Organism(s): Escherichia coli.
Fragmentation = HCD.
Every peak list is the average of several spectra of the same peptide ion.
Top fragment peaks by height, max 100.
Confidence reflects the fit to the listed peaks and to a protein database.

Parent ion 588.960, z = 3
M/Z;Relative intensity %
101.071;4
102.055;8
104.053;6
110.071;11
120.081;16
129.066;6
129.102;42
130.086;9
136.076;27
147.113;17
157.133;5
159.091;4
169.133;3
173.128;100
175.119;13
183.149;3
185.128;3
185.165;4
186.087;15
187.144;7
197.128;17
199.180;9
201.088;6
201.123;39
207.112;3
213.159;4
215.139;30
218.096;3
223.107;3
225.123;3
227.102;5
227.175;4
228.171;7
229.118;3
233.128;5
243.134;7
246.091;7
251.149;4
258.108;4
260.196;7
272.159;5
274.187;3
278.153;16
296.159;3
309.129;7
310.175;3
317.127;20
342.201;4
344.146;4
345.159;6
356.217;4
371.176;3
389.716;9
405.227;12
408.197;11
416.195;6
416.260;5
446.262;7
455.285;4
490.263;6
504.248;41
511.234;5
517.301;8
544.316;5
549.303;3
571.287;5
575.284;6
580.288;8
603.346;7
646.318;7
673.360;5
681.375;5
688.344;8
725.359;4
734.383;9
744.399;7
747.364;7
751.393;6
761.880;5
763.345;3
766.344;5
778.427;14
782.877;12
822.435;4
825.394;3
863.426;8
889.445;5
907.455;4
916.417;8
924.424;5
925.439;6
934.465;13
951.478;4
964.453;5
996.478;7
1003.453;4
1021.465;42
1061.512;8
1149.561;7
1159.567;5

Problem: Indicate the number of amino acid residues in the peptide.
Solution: Peptide length = 16 residues.

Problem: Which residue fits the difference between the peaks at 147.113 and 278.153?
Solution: Between the peaks lies a gap of 131.040, matching methionine (M), for which the residue mass is 131.040.

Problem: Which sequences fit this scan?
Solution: {"SLANMVKPGTFDPEMK": "99%"}

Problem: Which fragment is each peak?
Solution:
147.11: y1
278.15: y2
504.25: y4
766.34: y6
1021.47: y9
511.23: y9^2
1149.56: y10
575.28: y10^2
747.36: y13^2
782.88: y14^2
201.12: b2
272.16: b3
129.10: y1-H2O
130.09: y1-NH3
1003.45: y9-H2O
173.13: a2
317.13: ANM internal
345.16: NMV internal
416.20: ANMV internal
102.06: E immonium
104.05: M immonium
120.08: F immonium

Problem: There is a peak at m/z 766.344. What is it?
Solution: The peak at m/z 766.344 comes from y6, that is, the last 6 residues (FDPEMK), charge 1+.

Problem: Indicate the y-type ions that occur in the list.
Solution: y1, y2, y4, y6, y9, y10, y13 and y14.